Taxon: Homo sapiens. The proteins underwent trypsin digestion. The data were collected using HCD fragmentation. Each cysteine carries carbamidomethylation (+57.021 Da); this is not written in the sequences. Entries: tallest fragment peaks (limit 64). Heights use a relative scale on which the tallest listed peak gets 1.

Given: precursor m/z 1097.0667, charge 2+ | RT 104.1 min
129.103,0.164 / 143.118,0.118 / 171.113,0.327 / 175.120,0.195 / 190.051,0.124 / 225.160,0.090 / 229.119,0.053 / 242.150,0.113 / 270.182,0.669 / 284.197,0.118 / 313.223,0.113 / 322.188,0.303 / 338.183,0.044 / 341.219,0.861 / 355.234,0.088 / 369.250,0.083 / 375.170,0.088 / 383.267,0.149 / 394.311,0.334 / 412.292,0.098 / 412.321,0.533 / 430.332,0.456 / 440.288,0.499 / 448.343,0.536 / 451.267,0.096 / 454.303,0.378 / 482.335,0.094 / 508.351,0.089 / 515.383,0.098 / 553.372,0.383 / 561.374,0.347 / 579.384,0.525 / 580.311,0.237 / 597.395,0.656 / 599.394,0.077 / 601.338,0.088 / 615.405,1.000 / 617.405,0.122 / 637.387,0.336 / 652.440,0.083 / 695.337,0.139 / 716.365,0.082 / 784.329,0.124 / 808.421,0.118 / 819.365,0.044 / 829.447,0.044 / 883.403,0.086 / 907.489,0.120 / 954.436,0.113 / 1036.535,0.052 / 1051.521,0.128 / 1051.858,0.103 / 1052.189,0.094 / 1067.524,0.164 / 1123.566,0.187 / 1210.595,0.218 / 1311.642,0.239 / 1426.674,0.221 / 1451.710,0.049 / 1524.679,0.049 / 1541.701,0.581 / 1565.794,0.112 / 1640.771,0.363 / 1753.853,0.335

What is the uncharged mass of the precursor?
The neutral mass is 2192.119 Da, from (m/z − 1.00728) × 2.

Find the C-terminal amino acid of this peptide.
Arginine (R)

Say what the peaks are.
175.120 y1 | 338.183 y2 | 451.267 y3 | 580.311 y4 | 695.337 y5 | 808.421 y6 | 907.489 y7 | 1036.535 y8 | 1123.566 y9 | 1210.595 y10 | 1311.642 y11 | 1426.674 y12 | 1541.701 y13 | 1640.771 y14 | 1753.853 y15 | 171.113 b2 | 270.182 b3 | 341.219 b4 | 440.288 b5 | 553.372 b6 | 652.440 b7 | 1524.679 y13-NH3 | 143.118 a2 | 313.223 a4 | 412.292 a5 | 229.119 int(EV) | 284.197 int(AVL) | 369.250 int(VVAV) | 383.267 int(VAVL)

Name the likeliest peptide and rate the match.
{"AVVAVLVDDTSSEVLDELYR": "confident"}

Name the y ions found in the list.
y1, y2, y3, y4, y5, y6, y7, y8, y9, y10, y11, y12, y13, y14 and y15.

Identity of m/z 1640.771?
The ion at m/z 1640.771 is y14, corresponding to the last 14 residues (VDDTSSEVLDELYR), charge 1+.

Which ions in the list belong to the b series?
b2, b3, b4, b5, b6 and b7.

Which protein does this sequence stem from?
Tumor necrosis factor alpha-induced protein 8-like protein 1 (TNFAIP8L1, Q8WVP5), residues 25 to 44.